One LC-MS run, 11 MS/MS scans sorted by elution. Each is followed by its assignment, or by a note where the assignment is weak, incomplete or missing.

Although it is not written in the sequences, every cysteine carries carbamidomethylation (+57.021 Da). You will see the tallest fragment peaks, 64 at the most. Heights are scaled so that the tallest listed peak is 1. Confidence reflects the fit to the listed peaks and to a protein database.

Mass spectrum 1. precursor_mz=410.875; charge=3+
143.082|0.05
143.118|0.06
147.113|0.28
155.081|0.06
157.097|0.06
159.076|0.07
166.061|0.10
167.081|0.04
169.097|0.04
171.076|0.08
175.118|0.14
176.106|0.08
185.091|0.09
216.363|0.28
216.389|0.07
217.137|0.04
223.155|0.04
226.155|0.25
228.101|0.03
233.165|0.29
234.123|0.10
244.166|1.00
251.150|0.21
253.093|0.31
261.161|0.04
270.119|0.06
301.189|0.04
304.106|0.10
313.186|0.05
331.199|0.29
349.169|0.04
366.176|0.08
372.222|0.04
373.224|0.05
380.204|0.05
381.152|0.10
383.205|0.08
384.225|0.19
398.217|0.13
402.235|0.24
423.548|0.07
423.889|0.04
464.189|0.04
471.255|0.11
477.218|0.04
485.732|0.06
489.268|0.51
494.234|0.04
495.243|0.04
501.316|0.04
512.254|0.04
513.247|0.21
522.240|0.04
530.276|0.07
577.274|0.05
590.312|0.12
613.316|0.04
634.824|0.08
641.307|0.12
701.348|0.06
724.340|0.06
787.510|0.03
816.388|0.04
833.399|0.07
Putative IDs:
1. FIHDQTSASPK - 99%
Mods: none; Chemical formula: C54H83N15O18; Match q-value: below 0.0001; Protein: Tricarboxylate transport protein, mitochondrial (SLC25A1, P79110); Protein's organism: Bos taurus; Precursor neutral mass: 1229.603 Da; Order not fixed by the main ion series: F1-I2
Peak annotations: 244.166 is y2 | 489.268 is y5 | 253.093 is internal-HD | 233.165 is a2 | 331.199 is y3 | 147.113 is y1 | 226.155 is y2-H2O | 402.235 is y4 | 251.150 is internal-IH | 513.247 is b4 | 384.225 is y4-H2O | 398.217 is b3 | 590.312 is y6 | 641.307 is b5 | 471.255 is y5-H2O | 381.152 is internal-HDQ | 185.091 is internal-SP | 366.176 is internal-IHD | 833.399 is y8 | 159.076 is internal-SA | 701.348 is y7-NH3 | 485.732 is y9²⁺ | 724.340 is b6-H2O | 157.097 is y3-H2O²⁺ | 380.204 is b3-H2O | 313.186 is y3-H2O | 477.218 is y9-NH3²⁺ | 223.155 is internal-IH-CO | 495.243 is b4-H2O | 167.081 is internal-SP-H2O | 261.161 is b2 | 494.234 is b9²⁺

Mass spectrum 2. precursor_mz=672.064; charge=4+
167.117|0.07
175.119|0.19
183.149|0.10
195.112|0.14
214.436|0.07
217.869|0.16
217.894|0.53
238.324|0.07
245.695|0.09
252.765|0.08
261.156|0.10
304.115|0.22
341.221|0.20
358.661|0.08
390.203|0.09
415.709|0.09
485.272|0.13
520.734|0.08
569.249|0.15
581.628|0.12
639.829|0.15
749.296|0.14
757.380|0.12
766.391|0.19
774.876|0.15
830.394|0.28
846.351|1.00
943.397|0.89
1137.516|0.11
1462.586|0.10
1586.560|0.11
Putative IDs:
1. KVIQWCTHHKDDPPPPEDDENK - 90%
Mods: only the fixed ones; Chemical formula: C116H173N33O39S; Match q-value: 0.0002; Precursor neutral mass: 2684.227 Da; Order not fixed by the main ion series: K1-D12, E17-D19, N21-K22
Peak annotations: 846.351 is y7 | 943.397 is y8 | 341.221 is internal-VIQ | 774.876 is b12²⁺ | 569.249 is y10²⁺ | 195.112 is internal-PP | 749.296 is y6 | 581.628 is b14³⁺ | 1137.516 is y10 | 261.156 is y2 | 390.203 is y3 | 520.734 is y9²⁺ | 167.117 is internal-PP-CO

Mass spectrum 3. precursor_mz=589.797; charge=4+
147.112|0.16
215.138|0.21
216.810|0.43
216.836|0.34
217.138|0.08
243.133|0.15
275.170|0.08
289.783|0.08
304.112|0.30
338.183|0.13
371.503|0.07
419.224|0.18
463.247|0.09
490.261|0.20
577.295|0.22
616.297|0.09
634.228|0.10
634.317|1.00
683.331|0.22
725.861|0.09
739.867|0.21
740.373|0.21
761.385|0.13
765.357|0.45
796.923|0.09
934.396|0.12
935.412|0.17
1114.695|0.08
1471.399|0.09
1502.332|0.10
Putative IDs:
1. LSHSGSQRPEQTGLLMGSASGGAK - 90%
Mods: none; Chemical formula: C96H162N32O35S; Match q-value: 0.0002; Protein: Basal cell adhesion molecule (BCAM, Q9MZ08); Protein's organism: Bos taurus; Precursor neutral mass: 2355.159 Da; Order not fixed by the main ion series: L1-H3, S4-G13, S20-G21, G22-A23
Peak annotations: 634.317 is y8 | 765.357 is y9 | 577.295 is y7 | 683.331 is b13²⁺ | 740.373 is b14²⁺+i | 739.867 is b14²⁺ | 490.261 is y6 | 419.224 is y5 | 147.112 is y1 | 338.183 is b3 | 616.297 is y8-H2O | 275.170 is y3

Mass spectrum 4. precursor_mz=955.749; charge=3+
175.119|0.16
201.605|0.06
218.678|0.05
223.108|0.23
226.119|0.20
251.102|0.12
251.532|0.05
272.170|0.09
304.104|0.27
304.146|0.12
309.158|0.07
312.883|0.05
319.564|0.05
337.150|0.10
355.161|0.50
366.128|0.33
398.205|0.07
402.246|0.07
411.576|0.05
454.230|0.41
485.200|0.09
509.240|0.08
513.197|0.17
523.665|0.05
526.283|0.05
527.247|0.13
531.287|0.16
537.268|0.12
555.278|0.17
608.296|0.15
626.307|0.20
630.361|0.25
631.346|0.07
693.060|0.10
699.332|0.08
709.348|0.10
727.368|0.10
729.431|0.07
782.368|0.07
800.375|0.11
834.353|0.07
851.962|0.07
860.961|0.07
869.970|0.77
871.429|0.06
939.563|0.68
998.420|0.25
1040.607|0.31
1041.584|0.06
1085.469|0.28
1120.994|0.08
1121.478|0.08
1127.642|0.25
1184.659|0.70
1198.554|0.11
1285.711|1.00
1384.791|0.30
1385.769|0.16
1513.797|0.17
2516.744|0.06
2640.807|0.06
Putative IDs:
1. SYDFISQCATHGYHISPSSSSAFCR - 90%
Mods: only the fixed ones; Chemical formula: C123H177N35O41S2; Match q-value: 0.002; Protein: Laminin subunit alpha-5 (LAMA5, A0A3Q1MA79); Protein's organism: Bos taurus; Precursor neutral mass: 2864.225 Da; Order not fixed by the main ion series: S1-Y2, I5-H14, S16-C24
Peak annotations: 355.161 is y6-H2O²⁺ | 366.128 is b3 | 1085.469 is y10 | 223.108 is a2 | 513.197 is b4 | 175.119 is y1 | 251.102 is b2 | 1198.554 is y11 | 485.200 is a4 | 834.353 is b14²⁺
Apparently also in the isolation window: ATPGAEVTGSTPLVVEQVR (2+, m/z 956.01): 398.205 is b5 | 402.246 is y3 | 527.247 is b6 | 531.287 is y4 | 630.361 is y5 | 727.368 is b8 | 939.563 is y8 | 1040.607 is y9 | 1127.642 is y10 | 1184.659 is y11 | 1285.711 is y12

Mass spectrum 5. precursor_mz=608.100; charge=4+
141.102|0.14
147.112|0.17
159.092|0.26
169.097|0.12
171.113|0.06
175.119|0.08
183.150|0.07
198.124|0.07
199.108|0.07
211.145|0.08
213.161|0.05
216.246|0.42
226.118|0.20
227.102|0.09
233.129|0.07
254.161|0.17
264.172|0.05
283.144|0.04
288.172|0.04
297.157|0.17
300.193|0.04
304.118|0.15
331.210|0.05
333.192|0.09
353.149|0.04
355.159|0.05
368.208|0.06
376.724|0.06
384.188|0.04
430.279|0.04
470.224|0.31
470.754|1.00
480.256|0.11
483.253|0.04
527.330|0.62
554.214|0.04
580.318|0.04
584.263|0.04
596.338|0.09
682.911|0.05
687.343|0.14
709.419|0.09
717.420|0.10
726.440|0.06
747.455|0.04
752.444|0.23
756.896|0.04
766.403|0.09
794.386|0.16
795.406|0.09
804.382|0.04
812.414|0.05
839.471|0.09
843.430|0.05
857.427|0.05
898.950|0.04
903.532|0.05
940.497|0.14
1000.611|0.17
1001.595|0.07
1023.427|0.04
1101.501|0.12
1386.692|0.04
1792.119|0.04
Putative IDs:
1. RIINLGPVHPGPLSPEPQPVGVR - 90%
Mods: none; Chemical formula: C110H181N33O29; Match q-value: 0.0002; Protein: Phosphatidylinositol-4,5-bisphosphate 4-phosphatase (PIP4P1, F6RQE7); Protein's organism: Bos taurus; Precursor neutral mass: 2428.371 Da; Order not fixed by the main ion series: R1-H9, P10-L13, P15-E16, P17-Q18, G21-V22
Peak annotations: 527.330 is y5 | 752.444 is y7 | 1000.611 is b9 | 717.420 is b14-H2O²⁺ | 839.471 is b16²⁺ | 175.119 is y1 | 726.440 is b14²⁺ | 368.208 is y7-NH3²⁺ | 376.724 is y7²⁺ | 264.172 is y5²⁺ | 331.210 is y3 | 682.911 is b13²⁺ | 747.455 is b7-NH3 | 430.279 is y4

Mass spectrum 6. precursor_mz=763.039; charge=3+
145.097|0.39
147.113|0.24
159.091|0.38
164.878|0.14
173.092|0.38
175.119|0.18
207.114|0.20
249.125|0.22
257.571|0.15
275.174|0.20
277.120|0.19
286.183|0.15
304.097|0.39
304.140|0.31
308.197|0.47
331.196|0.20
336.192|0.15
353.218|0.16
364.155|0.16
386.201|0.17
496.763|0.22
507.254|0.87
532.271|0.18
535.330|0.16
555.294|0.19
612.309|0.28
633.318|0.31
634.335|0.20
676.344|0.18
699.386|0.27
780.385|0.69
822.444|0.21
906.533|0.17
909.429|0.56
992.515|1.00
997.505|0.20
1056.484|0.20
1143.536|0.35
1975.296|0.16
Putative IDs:
1. TALQREPGSGFSFEFTEQQK - 99%
Mods: none; Chemical formula: C101H151N27O34; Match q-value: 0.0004; Protein: Medium-chain specific acyl-CoA dehydrogenase, mitochondrial (ACADM, Q3SZB4); Protein's organism: Bos taurus; Precursor neutral mass: 2286.095 Da; Order not fixed by the main ion series: T1-A2, L3-E6, P7-G10, E17-Q18
Peak annotations: 780.385 is y6 | 909.429 is y7 | 145.097 is a2 | 173.092 is b2 | 1143.536 is y9 | 633.318 is y5 | 699.386 is b6 | 147.113 is y1 | 275.174 is y2 | 997.505 is b10 | 1056.484 is y8 | 532.271 is y4 | 386.201 is y3-NH3

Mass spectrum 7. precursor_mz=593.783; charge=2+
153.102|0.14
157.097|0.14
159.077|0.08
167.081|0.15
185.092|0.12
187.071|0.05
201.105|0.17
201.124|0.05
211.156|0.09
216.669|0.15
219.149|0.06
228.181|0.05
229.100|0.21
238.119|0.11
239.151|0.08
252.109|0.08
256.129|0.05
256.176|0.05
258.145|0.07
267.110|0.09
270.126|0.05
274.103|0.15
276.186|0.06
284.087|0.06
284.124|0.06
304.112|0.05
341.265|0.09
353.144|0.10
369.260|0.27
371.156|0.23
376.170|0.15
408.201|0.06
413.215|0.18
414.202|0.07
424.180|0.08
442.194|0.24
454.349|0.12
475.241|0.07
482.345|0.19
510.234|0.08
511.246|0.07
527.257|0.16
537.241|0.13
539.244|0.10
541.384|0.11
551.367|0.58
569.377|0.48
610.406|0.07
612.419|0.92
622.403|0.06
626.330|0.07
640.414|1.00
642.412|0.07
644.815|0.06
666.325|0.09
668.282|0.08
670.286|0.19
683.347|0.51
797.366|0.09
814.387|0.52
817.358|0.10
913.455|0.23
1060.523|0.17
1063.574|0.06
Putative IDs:
1. ASDAPAPEAETK - 85%
Mods: none; Chemical formula: C49H79N13O21; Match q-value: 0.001; Protein: Transmembrane protein 218 (TMEM218, A5PJF4); Protein's organism: Bos taurus; Precursor neutral mass: 1185.551 Da; Order not fixed by the main ion series: A1-S2, A4-P5, A6-K12
Peak annotations: 442.194 is b5 | 913.455 is y9 | 274.103 is b3 | 424.180 is b5-H2O | 159.077 is b2

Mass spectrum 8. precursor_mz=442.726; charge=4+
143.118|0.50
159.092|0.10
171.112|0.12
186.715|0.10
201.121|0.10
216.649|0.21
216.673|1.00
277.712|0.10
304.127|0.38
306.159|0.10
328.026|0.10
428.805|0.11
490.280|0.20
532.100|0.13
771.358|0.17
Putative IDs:
1. GIWHAFTALDLDHSGK - 60%
Precursor neutral mass: 1766.875 Da
Peak annotations: 143.118 is a2 | 771.358 is y7 | 171.112 is b2 | 159.092 is imm. W

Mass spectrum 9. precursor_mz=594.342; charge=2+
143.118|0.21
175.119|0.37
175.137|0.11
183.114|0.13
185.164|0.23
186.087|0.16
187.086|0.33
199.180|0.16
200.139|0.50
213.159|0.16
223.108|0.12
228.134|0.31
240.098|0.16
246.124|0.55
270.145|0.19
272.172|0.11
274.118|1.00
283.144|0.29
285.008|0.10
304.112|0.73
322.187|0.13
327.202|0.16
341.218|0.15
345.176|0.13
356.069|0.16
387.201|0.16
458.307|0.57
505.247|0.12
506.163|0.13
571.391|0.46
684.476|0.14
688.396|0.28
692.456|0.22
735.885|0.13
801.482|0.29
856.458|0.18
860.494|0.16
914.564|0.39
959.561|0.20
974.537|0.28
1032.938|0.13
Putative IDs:
1. SWLLNVIQSK - 90%
Mods: none; Chemical formula: C55H90N14O15; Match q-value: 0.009; Protein: Nuclear RNA export factor 1 (NXF1, Q1RMS5); Protein's organism: Bos taurus; Precursor neutral mass: 1186.669 Da; Order not fixed by the main ion series: S1-W2, N5-K10
Peak annotations: 274.118 is b2 | 246.124 is a2 | 914.564 is y8 | 801.482 is y7 | 688.396 is y6 | 327.202 is internal-LNV | 387.201 is b3 | 341.218 is internal-LLN | 345.176 is y3-NH3

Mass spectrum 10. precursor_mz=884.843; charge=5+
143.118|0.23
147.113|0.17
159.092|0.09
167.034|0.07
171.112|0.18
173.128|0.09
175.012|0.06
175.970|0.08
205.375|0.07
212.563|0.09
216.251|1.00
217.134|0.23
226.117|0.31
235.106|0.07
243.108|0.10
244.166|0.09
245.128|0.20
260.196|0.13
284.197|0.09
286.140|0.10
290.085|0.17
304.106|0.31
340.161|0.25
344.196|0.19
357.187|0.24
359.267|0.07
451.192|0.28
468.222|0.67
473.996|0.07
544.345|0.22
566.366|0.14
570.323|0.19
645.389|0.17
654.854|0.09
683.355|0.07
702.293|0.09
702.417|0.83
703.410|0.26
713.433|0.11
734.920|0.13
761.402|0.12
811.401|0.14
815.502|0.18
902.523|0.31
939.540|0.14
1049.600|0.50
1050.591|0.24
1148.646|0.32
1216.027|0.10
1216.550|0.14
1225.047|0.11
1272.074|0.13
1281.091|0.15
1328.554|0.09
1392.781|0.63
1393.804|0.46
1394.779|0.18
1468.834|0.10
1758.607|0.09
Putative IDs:
1. KGDVLHMHYTGKLEDGTEFDSSLPQNQPFVFSLGTGQVIK - 90%
Mods: none; Chemical formula: C198H303N51O62S; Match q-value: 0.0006; Protein: Peptidyl-prolyl cis-trans isomerase FKBP2 (FKBP2, Q32PA9); Protein's organism: Bos taurus; Precursor neutral mass: 4419.179 Da; Order not fixed by the main ion series: K1-L23, P24-Q27, P28-F29
Peak annotations: 702.417 is y7 | 468.222 is internal-PQNQ | 1392.781 is y13 | 1049.600 is y10 | 1148.646 is y11 | 902.523 is y9 | 340.161 is internal-PQN | 544.345 is y5 | 344.196 is internal-PFV | 815.502 is y8 | 645.389 is y6 | 147.113 is y1 | 1281.091 is b23²⁺ | 260.196 is y2 | 1272.074 is b23-H2O²⁺ | 1216.027 is b22-NH3²⁺ | 244.166 is y4²⁺ | 359.267 is y3

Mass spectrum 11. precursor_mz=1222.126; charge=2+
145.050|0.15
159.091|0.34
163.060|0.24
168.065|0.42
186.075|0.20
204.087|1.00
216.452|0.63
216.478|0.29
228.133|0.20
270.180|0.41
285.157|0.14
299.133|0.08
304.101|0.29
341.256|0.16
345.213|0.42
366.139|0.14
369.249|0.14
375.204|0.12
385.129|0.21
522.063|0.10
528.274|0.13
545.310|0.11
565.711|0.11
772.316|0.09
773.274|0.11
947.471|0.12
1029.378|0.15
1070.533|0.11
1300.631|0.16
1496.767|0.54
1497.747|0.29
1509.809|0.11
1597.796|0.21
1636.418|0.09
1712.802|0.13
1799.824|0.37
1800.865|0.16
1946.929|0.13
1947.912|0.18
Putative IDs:
1. VGLVQFSDTPVTEFSLNTYPTK - 90%
Mods: none; Chemical formula: C112H171N25O36; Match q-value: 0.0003; Protein: Collagen alpha-3(VI) chain (COL6A3, E1BB91); Protein's organism: Bos taurus; Precursor neutral mass: 2442.237 Da; Order not fixed by the main ion series: V1-L3, F6-D8, P10-V11, T12-E13, F14-Y19, P20-K22
Peak annotations: 1496.767 is y13 | 345.213 is y3 | 270.180 is b3 | 1597.796 is y14 | 341.256 is a4 | 1300.631 is y11 | 369.249 is b4 | 1946.929 is y17 | 947.471 is b9 | 1070.533 is y9

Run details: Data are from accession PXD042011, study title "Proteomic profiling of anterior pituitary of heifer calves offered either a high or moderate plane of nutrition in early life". The analysed material came from Bos taurus. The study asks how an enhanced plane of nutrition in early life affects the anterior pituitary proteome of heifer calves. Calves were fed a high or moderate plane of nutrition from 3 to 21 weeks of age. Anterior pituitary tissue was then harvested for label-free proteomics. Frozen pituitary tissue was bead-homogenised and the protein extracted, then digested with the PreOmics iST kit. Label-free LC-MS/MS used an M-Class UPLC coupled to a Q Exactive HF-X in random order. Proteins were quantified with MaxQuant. Experimental condition: material: anterior pituitary; time: 21 weeks of age. The peptides result from digestion with trypsin. Precursor fragmentation: HCD.